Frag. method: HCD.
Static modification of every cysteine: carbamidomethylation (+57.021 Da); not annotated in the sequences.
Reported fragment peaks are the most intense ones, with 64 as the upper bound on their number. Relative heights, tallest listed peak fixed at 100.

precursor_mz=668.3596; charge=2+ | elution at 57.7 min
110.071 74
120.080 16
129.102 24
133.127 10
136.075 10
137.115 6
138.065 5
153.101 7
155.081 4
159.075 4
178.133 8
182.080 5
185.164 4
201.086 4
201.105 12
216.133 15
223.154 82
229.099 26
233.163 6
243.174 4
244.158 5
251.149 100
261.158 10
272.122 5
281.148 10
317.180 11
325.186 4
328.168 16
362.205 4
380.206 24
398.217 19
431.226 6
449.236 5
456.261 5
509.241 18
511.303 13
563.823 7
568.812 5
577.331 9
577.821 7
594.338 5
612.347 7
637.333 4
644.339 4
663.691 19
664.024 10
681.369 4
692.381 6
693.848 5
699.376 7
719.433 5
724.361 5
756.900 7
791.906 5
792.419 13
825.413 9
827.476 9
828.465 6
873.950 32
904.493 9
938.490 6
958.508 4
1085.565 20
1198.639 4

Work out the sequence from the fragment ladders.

The precursor ion at m/z 668.3596 carries charge 2+, so its neutral mass is 1334.705 Da.

y series, read from the C-terminus, beginning at water plus a proton (19.018):
y1 182.080: +163.062 = Y
y2 281.148: +99.068 = V
y4 509.241: +228.093 = a gap that could be D + L/I, or E + V, or M + P, or N + N
y5 637.333: +128.092 = K
y6 724.361: +87.028 = S
y7 825.413: +101.052 = T
y8 938.490: +113.077 = L/I
y9 1085.565: +147.075 = F
y10 1198.639: +113.074 = L/I
From the final y ion to the full peptide (MH+): 137.07 = H

b-ion ladder, read starting at the N-terminus, from a single proton (1.007):
b2 251.149: +250.142 = a gap that could be H + L/I
b3 398.217: +147.068 = F
b4 511.303: +113.086 = L/I
b5 612.347: +101.044 = T
b6 699.376: +87.029 = S
b7 827.476: +128.100 = K

From these steps alone: HLFLTSK(228.093 Da)VY. Read L as L or I.

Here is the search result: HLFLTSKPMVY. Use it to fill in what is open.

PM weighs 228.093, for the gap of 228.093.
Peptide mass: 1334.706 Da (calculated).

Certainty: very high
Explained peaks: imm. H (110.071), imm. F (120.080), imm. Y (136.075), y1 (182.080), internal PM-CO (201.105), internal SK (216.133), a2 (223.154), internal PM (229.099), internal LF-CO (233.163), b2 (251.149), internal LF (261.158), y2 (281.148), internal TSK (317.180), internal PMV (328.168), internal FLT (362.205), b3-H2O (380.206), b3 (398.217), internal FLTS (449.236), internal KPMV (456.261), y4 (509.241), b4 (511.303), b10-H2O 2+ (568.812), b10 2+ (577.821), b5-H2O (594.338), b5 (612.347), y5 (637.333), b6-H2O (681.369), b6 (699.376), y6 (724.361), y7 (825.413), b7 (827.476), y8 (938.490), y9 (1085.565), y10 (1198.639)